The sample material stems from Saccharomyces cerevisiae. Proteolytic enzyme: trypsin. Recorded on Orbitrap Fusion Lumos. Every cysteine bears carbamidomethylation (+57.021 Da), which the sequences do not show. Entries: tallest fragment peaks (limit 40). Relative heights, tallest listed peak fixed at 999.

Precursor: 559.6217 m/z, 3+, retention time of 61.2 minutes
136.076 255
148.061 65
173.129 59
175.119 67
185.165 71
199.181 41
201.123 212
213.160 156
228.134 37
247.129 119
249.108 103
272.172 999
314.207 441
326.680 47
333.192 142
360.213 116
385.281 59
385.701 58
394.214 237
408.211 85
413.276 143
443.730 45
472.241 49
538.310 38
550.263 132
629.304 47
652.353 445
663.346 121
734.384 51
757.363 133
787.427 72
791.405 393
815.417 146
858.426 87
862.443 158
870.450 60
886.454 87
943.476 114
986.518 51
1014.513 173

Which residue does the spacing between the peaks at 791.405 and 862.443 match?
Subtraction gives 71.038, which matches the residue mass of alanine (A) (71.037).

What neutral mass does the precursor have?
A neutral mass of 1675.843 Da follows from (m/z − 1.00728) × 3.

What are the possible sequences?
VARPNNYAGALYDPR - 99%

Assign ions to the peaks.
136.076 = imm Y | 175.119 = y1 | 272.172 = y2 | 326.680 = b6++ | 408.211 = b7++ | 443.730 = b8++ | 472.241 = b9++ | 538.310 = b5 | 550.263 = y4 | 652.353 = b6 | 663.346 = y5 | 734.384 = y6 | 787.427 = a7 | 791.405 = y7 | 815.417 = b7 | 862.443 = y8 | 886.454 = b8 | 943.476 = b9 | 986.518 = a10 | 1014.513 = b10

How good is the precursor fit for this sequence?
The mass error is +0.1 ppm, as the calculated m/z is 559.6216.

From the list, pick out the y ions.
y1, y2, y4, y5, y6, y7 and y8.

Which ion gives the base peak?
Peak at m/z 272.172, assigned y2: the last 2 residues (PR), charge 1+.

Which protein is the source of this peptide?
Heat shock protein 26 (HSP26, P15992), residues 52 to 66.